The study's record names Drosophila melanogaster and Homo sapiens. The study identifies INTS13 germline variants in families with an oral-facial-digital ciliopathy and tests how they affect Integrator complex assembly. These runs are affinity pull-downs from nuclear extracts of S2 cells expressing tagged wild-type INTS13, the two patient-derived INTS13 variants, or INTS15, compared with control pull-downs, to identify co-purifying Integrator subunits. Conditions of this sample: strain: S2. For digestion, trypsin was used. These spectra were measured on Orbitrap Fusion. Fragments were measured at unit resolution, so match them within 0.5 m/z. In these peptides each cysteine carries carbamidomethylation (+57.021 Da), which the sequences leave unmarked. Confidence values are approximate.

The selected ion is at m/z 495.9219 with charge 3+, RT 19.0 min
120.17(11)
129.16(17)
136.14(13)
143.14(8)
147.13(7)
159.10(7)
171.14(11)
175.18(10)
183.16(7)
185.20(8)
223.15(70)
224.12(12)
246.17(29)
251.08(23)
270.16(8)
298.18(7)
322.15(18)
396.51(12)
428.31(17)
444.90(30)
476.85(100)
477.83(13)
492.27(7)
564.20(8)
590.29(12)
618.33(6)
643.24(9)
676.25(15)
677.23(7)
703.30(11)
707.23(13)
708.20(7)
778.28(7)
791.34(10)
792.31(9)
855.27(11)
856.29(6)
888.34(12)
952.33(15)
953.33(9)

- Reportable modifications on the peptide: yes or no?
  Yes, the following: oxidation on M9.

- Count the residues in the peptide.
  It has 13 residues.

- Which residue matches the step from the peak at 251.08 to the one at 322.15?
  Subtraction gives 71.07, which matches the residue mass of alanine (A) (71.04).

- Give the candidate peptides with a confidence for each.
  SYAVIPPLM(ox)HDAR
Assignment confidence: very strong, 99%

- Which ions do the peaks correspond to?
  175.18 y1+, 246.17 y2+, 855.27 y7+, 428.31 y7++, 952.33 y8+, 476.85 y8++, 618.33 y11++, 251.08 b2+, 322.15 b3+, 223.15 a2+, 136.14 immonium Y, 856.29 y7+ isotope, 953.33 y8+ isotope

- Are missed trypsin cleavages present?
  None.

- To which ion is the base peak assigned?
  The ion at m/z 476.85 is y8++, corresponding to the last 8 residues (PPLMHDAR), charge 2+.